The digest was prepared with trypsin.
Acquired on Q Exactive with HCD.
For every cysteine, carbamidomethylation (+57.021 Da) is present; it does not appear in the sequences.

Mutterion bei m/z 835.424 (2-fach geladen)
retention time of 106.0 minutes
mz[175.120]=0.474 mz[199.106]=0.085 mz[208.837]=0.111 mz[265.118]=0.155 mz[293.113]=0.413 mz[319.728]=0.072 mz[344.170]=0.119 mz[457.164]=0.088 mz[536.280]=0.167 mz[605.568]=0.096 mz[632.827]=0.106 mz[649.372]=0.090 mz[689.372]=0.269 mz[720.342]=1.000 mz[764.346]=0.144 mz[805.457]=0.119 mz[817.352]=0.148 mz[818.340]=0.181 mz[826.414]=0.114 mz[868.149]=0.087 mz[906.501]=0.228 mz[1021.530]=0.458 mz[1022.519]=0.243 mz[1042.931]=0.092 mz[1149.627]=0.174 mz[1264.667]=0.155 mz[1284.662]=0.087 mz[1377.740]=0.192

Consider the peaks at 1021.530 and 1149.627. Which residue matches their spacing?
The interval measures 128.097 and matches lysine (K), residue mass 128.095.

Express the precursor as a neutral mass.
Mass (neutral) 1668.833 Da, computed as (m/z − 1.00728) × 2.

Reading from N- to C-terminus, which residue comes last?
Arginine, written R.

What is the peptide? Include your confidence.
* YELDKDTGVIFVDR: 99%

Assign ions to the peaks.
y1 (175.12) | y4 (536.28) | y5 (649.37) | y7 (805.46) | y8 (906.50) | y9 (1021.53) | y10 (1149.63) | y11^2 (632.83) | y12 (1377.74) | y12^2 (689.37) | b2 (293.11) | b6 (764.35) | a2 (265.12) | precursor-H2O^2 (826.41)